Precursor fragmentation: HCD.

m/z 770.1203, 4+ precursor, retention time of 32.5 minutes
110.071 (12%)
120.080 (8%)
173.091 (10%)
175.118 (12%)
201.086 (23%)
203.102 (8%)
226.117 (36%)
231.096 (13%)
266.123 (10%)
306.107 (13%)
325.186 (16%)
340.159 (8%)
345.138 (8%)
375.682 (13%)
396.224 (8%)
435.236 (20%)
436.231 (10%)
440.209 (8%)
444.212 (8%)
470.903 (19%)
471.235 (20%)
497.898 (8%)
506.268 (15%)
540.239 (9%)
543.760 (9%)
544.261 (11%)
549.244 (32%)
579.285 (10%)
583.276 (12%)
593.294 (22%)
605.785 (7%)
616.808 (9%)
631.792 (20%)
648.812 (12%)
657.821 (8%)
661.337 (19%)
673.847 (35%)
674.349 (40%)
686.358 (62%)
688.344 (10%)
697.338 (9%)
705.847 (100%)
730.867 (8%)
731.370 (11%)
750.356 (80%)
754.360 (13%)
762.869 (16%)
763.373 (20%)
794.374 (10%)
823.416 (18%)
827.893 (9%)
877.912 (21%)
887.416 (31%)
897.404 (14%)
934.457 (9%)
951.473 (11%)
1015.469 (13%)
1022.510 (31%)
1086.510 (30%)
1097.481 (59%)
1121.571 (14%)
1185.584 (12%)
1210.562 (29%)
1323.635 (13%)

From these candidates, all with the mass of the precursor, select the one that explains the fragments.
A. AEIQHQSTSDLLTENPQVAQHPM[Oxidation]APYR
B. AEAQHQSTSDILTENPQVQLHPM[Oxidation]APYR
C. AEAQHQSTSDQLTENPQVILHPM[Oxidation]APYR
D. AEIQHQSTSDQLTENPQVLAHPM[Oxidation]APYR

A

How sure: very strong
Peaks accounted for: [(705.847, "y12²⁺"), (750.356, "y6"), (686.358, "y6-CH4SO"), (1097.481, "b10"), (674.349, "y12-CH4SO²⁺ M+1"), (226.117, "internal-PQ"), (673.847, "y12-CH4SO²⁺"), (549.244, "b10²⁺"), (887.416, "y7"), (1022.510, "y9-CH4SO"), (1086.510, "y9"), (1210.562, "b11"), (201.086, "b2"), (593.294, "y10²⁺"), (877.912, "y15²⁺"), (763.373, "y13²⁺ M+1"), (435.236, "y3"), (471.235, "y12³⁺ M+1"), (470.903, "y12³⁺"), (661.337, "internal-PQVAQH"), (823.416, "y7-CH4SO"), (325.186, "internal-PQV"), (762.869, "y13²⁺"), (506.268, "y4"), (375.682, "y6²⁺"), (754.360, "y13-NH3²⁺"), (1323.635, "b12"), (231.096, "internal-TE"), (1015.469, "y8"), (110.071, "imm. H"), (1185.584, "y10"), (175.118, "y1"), (648.812, "y11-NH3²⁺"), (731.370, "y13-CH4SO²⁺ M+1"), (951.473, "y8-CH4SO"), (544.261, "y9²⁺ M+1"), (173.091, "a2"), (266.123, "internal-QH"), (436.231, "internal-VAQH"), (579.285, "b5"), (794.374, "b7"), (697.338, "y12-NH3²⁺"), (543.760, "y9²⁺"), (934.457, "y16²⁺"), (540.239, "b10-H2O²⁺"), (444.212, "y7²⁺"), (396.224, "internal-PQVA"), (730.867, "y13-CH4SO²⁺"), (340.159, "internal-NPQ"), (345.138, "internal-TEN"), (203.102, "internal-TE-CO"), (605.785, "b11²⁺")]